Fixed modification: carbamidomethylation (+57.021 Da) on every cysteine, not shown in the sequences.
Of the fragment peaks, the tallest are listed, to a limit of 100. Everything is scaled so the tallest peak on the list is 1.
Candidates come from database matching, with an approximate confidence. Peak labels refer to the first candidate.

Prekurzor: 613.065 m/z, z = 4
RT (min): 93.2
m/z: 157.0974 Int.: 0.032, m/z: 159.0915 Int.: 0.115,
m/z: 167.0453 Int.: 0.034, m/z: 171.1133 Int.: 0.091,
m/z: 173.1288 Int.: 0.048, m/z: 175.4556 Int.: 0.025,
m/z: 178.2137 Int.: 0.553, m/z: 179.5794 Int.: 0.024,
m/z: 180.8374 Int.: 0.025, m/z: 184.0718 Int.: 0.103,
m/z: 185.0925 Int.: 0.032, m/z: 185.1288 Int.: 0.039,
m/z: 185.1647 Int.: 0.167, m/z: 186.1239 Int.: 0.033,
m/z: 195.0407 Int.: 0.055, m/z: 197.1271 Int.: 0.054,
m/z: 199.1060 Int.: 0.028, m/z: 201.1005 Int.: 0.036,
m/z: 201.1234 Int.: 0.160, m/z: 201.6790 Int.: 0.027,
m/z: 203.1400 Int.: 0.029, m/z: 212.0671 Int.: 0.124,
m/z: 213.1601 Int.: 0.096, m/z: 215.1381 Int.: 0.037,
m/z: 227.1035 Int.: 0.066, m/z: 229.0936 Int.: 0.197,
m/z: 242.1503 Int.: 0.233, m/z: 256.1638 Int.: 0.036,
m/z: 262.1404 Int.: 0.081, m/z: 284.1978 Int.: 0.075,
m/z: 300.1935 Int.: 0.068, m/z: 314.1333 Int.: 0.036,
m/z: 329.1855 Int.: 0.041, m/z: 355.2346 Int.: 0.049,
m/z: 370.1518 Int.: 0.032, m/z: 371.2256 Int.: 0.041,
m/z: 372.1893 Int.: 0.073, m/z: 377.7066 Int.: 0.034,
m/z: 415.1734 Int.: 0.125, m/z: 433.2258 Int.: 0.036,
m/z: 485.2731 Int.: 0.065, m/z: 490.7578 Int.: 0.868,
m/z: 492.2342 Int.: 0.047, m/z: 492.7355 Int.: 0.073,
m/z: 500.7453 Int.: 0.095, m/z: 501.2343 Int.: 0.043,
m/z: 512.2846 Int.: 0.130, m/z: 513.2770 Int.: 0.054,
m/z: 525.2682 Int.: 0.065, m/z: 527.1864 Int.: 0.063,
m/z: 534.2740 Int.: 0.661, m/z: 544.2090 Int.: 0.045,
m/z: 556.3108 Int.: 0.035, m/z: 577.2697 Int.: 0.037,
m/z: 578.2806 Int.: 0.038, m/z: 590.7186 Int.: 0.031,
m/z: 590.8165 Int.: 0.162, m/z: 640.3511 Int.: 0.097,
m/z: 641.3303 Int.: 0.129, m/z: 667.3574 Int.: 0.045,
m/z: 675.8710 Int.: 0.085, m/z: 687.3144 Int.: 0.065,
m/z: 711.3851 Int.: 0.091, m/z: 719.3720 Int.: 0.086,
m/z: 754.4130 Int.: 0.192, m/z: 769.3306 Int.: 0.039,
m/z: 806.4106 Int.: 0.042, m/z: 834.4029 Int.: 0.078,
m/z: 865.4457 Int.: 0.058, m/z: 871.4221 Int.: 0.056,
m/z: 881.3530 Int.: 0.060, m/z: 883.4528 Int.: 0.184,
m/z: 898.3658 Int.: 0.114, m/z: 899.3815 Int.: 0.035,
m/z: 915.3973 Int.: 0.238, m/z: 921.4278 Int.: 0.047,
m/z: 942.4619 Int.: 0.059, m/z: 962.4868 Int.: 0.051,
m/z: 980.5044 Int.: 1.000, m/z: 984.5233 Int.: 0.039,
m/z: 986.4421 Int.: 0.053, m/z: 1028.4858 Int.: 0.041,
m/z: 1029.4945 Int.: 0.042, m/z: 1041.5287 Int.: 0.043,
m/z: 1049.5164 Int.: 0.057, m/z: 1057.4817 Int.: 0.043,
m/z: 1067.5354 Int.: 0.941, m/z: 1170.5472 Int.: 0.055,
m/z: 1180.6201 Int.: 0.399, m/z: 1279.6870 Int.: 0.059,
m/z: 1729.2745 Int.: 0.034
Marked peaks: 980.5044 [y8] | 1067.5354 [y9] | 490.7578 [y8^2] | 534.2740 [y9^2] | 1180.6201 [y10] | 915.3973 [b6] | 242.1503 [internal AAV] | 229.0936 [b2] | 754.4130 [y6] | 883.4528 [y7] | 185.1647 [internal VI-CO] | 590.8165 [y10^2] | 201.1234 [internal IS] | 512.2846 [y4] | 641.3303 [y5] | 415.1734 [b3] | 212.0671 [b2-NH3] | 159.0915 [immonium W] | 898.3658 [b6-NH3] | 640.3511 [y11^2] | 213.1601 [internal VI] | 171.1133 [internal AV] | 711.3851 [y13^2] | 719.3720 [internal PELEHL] | 675.8710 [y12^2] | 262.1404 [y2] | 284.1978 [internal AVI] | 372.1893 [internal EK[GG]] | 300.1935 [internal VIS] | 227.1035 [internal PE] | 687.3144 [internal WEK[GG]E] | 525.2682 [y9-H2O^2] | 485.2731 [internal K[GG]EI] | 527.1864 [b4-NH3] | 1279.6870 [y11] | 865.4457 [y7-H2O] | 1049.5164 [y9-H2O] | 1170.5472 [b9] | 962.4868 [y8-H2O] | 355.2346 [internal IAAV] | 173.1288 [internal IS-CO] | 667.3574 [y12-NH3^2] | 544.2090 [b4] | 501.2343 [internal EK[GG]E] | 1029.4945 [b17-NH3^2] | 1028.4858 [b7] | 769.3306 [b5-NH3] | 185.1288 [internal IA] | 577.2697 [b9-NH3^2] | 314.1333 [internal SPE] | 201.1005 [a2] | 256.1638 [internal IAA] | 433.2258 [y7-H2O^2] | 556.3108 [internal K[GG]EIA] | 377.7066 [y6^2] | 185.0925 [internal SP] | 157.0974 [internal SP-CO] | 199.1060 [internal PE-CO]
Assignment: NNWEK[GG]EIAAVISPELEHLDK
Match probability: 0.99
Elemental formula: C108H169N29O36
Calculated mass: 2448.2285 Da
Explained intensity: 80%
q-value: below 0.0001
Protein: E3 ubiquitin-protein ligase RNF213 (RNF213, Q63HN8)
Taxon: Homo sapiens

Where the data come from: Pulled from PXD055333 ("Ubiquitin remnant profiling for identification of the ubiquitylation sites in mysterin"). The sample was prepared from Homo sapiens. Conditions of this sample: strain: HEK293T; material: cells; genotype: mysterin RING finger mutant (H4014N) overexpression; extract: K-ε-GG ubiquitin remnant peptide enrichment. Proteins were cut into peptides with trypsin. MS instrument: Orbitrap Fusion Lumos | fragmentation: HCD.